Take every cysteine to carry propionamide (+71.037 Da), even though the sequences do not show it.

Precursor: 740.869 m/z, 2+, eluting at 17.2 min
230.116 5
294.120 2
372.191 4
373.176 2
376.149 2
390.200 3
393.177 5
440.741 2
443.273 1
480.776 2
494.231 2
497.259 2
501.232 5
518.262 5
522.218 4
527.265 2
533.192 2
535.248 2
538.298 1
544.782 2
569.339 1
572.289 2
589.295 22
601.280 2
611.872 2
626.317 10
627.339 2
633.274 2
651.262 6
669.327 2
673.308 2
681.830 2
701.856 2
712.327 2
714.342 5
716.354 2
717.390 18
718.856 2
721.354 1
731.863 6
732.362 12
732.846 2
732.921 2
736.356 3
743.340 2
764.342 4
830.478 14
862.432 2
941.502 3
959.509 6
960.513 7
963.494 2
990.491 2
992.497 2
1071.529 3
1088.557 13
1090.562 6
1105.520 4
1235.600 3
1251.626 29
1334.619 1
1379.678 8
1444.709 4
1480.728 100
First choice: TQYEELKAQQDK [confident, 99%]
Chemical formula: C63H101N17O24; Monoisotopic mass: 1479.7205 Da; Intensity explained: 80%; Backbone bonds with an ion: 10 of 11; Taxon: Homo sapiens; Order taken from the database: Q10-D11
Marked peaks: b2 = 230.12, y3-H2O = 372.19, y3-NH3 = 373.18, b3-NH3 = 376.15, y3 = 390.20, b3 = 393.18, y4-NH3 = 501.23, y4 = 518.26, b4 = 522.22, y9 2+ = 544.78, y5 = 589.30, y10 2+ = 626.32, b5 = 651.26, y11-NH3 2+ = 681.83, y6 = 717.39, prec-H2O 2+ = 731.86, prec-NH3 2+ = 732.36, a6 = 736.36, b6 = 764.34, y7 = 830.48, y8-H2O = 941.50, y8 = 959.51, y8 iso1 = 960.51, b8 = 963.49, y9-NH3 = 1071.53, y9 = 1088.56, y10 = 1251.63, b11 = 1334.62, y11 = 1379.68, prec = 1480.73

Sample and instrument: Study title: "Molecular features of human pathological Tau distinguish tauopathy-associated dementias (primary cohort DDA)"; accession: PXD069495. The biological material was derived from Homo sapiens. Recorded for this sample: material: cerebral cortex; clinical group: Alzheimer disease; extract: sarkosyl-insoluble fraction. Protease used: trypsin. The instrument was timsTOF Pro.